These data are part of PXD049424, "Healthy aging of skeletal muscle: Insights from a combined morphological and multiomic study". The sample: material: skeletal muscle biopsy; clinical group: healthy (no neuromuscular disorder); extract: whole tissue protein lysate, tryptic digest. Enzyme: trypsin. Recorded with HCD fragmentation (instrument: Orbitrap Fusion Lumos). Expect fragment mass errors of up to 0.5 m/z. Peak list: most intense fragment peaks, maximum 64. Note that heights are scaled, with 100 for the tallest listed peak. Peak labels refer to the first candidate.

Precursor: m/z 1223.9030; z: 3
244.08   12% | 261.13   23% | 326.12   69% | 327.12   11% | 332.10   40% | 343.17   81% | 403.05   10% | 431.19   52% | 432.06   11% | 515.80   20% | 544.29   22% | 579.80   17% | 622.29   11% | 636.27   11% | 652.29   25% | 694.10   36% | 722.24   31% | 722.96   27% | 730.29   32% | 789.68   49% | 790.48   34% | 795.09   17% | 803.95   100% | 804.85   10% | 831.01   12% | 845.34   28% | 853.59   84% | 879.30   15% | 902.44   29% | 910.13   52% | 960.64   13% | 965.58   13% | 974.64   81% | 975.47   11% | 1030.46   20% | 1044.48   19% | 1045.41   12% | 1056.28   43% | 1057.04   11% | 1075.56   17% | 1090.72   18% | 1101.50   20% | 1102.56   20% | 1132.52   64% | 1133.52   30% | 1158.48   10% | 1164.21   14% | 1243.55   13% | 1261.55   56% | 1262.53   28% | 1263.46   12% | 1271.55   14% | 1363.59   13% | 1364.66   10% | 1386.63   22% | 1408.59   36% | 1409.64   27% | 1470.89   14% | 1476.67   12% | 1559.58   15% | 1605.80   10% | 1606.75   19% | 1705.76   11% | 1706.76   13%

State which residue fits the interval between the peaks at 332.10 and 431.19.
A residue mass of 99.07, that of valine (V), matches the observed gap of 99.09.

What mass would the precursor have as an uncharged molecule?
3668.687 Da; that is (m/z − 1.00728) times 3.

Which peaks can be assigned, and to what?
244.08 → y2-NH3
261.13 → y2
326.12 → b2-NH3
332.10 → y3
343.17 → b2
431.19 → y4
432.06 → y4 13C
515.80 → b9++
544.29 → y5
579.80 → b11++
636.27 → b12++
652.29 → b5
694.10 → b13++
722.24 → b14++
730.29 → y6
803.95 → b15++ or b21+++
845.34 → y7
853.59 → b16++
902.44 → b7
910.13 → b17++
965.58 → b18-H2O++
974.64 → b18++
1030.46 → b9
1056.28 → b19++
1075.56 → y9
1101.50 → b10
1132.52 → y10
1133.52 → y10 13C
1158.48 → b11
1243.55 → y11-H2O
1261.55 → y11
1262.53 → y11 13C
1271.55 → b12
1386.63 → b13
1408.59 → y12
1409.64 → y12 13C
1470.89 → b26++
1559.58 → y13
1606.75 → b15
1705.76 → b16
1706.76 → b16 13C

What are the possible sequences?
WRPPDHIGAAGLDGYVLEYC[Trioxidation]FEGTEDWIVANK
Confidence: fairly confident
Other candidates: -

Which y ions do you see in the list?
y2, y3, y4, y5, y6, y7, y9, y10, y11, y12 and y13.

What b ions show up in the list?
b2, b5, b7, b9, b10, b11, b12, b13, b14, b15, b16, b17, b18, b19 and b26.

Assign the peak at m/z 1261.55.
m/z 1261.55 is y11: the last 11 residues (EGTEDWIVANK), charge 1+.

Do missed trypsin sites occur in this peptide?
There are none.